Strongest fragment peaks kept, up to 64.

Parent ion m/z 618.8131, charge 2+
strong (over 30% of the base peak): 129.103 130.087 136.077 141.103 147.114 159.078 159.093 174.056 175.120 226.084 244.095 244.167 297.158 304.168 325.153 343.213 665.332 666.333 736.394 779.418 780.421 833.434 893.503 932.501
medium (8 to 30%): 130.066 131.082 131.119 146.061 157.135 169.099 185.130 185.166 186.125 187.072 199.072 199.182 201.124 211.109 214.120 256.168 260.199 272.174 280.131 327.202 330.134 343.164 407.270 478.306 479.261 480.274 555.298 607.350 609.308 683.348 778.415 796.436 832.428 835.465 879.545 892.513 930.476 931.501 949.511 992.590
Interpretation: TGENVEEAFLK
P(correct): 0.99
Modified residues: none | Formula: C54H85N13O20 | Calculated mass: 1235.6034 Da | Precursor mass error: +6.7 ppm | Explained intensity: 28% | Bond coverage: 9 of 10 | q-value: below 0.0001 | Neutral mass: 1235.612 Da | Order taken from the database: T1-G2
Peaks accounted for: 147.114 y1 | 260.199 y2 | 407.270 y3 | 478.306 y4 | 607.350 y5 | 736.394 y6 | 835.465 y7 | 949.511 y8 | 159.078 b2 | 129.103 y1-H2O | 130.087 y1-NH3 | 931.501 y8-H2O | 131.082 a2 | 330.134 internal EEA
Likely co-fragmented peptide: ENVLIGEGAGFK, charge 2, m/z 617.33; its peaks: 244.095 b2 | 343.164 b3 | 479.261 y5 | 665.332 y7 | 778.415 y8

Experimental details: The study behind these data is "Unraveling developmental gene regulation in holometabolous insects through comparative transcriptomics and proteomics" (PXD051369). Sample source (organism): Bombyx mori. Conditions of this sample: material: whole animal; time: egg, freshly laid (white); stage: egg. Proteolysis: trypsin. Note that the data were acquired on Orbitrap Exploris 480 with HCD fragmentation.